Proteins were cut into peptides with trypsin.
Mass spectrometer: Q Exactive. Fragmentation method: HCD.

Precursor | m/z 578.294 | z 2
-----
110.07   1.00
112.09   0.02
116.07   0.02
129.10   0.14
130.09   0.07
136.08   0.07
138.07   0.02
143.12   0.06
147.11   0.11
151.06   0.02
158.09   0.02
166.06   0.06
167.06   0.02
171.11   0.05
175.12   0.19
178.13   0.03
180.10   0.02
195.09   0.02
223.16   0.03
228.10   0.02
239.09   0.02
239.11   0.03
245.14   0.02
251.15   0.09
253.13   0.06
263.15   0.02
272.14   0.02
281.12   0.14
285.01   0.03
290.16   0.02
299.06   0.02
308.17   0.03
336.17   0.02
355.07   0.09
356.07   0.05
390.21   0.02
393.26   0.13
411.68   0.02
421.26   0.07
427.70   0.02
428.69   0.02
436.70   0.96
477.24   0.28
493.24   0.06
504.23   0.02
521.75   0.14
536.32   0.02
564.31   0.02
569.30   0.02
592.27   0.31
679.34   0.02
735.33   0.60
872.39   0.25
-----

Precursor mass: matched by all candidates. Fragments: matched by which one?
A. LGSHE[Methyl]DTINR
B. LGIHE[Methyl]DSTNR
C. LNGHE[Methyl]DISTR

(B)

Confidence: strong
Marked peaks:
- 110.07: imm(H)
- 112.09: imm(R-NH3)
- 143.12: a2
- 158.09: y1-NH3
- 171.11: b2
- 175.12: y1
- 223.16: int. IH-CO
- 251.15: int. IH
- 253.13: int. HE[Methyl]-CO
- 272.14: y2-NH3
- 281.12: int. HE[Methyl]
- 308.17: int. GIH
- 390.21: y3
- 393.26: a4
- 421.26: b4
- 427.70: y7-H2O(2+)
- 436.70: y7(2+)
- 477.24: y4
- 493.24: y8(2+)
- 521.75: y9(2+)
- 536.32: a5
- 564.31: b5
- 592.27: y5
- 679.34: b6
- 735.33: y6
- 872.39: y7